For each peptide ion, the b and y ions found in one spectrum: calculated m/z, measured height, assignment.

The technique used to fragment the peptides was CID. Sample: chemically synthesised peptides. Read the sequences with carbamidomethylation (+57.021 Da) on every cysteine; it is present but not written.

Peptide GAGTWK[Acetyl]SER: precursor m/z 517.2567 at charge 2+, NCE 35
175.119/120 y1
186.087/20 b3
287.135/280 b4
304.162/100 y2
374.193/190 y5(2+)
391.194/679 y3
424.717/280 y6(2+)
430.201/70 b8(2+)
453.227/759 y7(2+)
473.214/190 b5
488.746/280 y8(2+)
561.299/739 y4
643.320/230 b6
730.352/50 b7
747.378/999 y5
848.426/80 y6
859.394/90 b8
905.448/230 y7

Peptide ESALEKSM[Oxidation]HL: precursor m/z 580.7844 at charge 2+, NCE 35
217.082/90 b2
269.161/160 y2
288.119/320 b3
316.165/549 y5(2+)
329.674/20 b6(2+)
373.190/30 b7(2+)
380.687/50 y6(2+)
401.203/220 b4
416.196/350 y3
437.229/90 y7(2+)
446.708/210 b8(2+)
472.747/130 y8(2+)
503.228/999 y4
515.237/829 b9(2+)
516.263/290 y9(2+)
631.323/280 y5
658.341/30 b6
745.373/150 b7
760.366/450 y6
873.450/210 y7
892.408/440 b8
944.487/20 y8
1029.467/30 b9
1031.519/10 y9

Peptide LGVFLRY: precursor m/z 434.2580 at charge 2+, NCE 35
171.113/140 b2
182.081/100 y1
270.181/250 b3
338.182/120 y2
343.721/100 b6(2+)
349.205/270 y5(2+)
377.716/20 y6(2+)
417.250/130 b4
451.266/340 y3
530.334/50 b5
598.335/999 y4
686.435/190 b6
697.403/330 y5
754.425/240 y6

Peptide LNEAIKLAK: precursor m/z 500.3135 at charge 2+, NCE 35
147.113/160 y1
218.150/370 y2
228.134/20 b2
230.168/20 y4(2+)
322.229/30 y6(2+)
331.234/659 y3
335.200/20 b6(2+)
357.177/50 b3
386.750/340 y7(2+)
427.261/579 b8(2+)
428.214/110 b4
443.771/569 y8(2+)
459.329/50 y4
541.298/40 b5
572.413/60 y5
643.450/150 y6
669.393/430 b6
772.493/30 y7
782.477/500 b7
853.514/999 b8
886.536/430 y8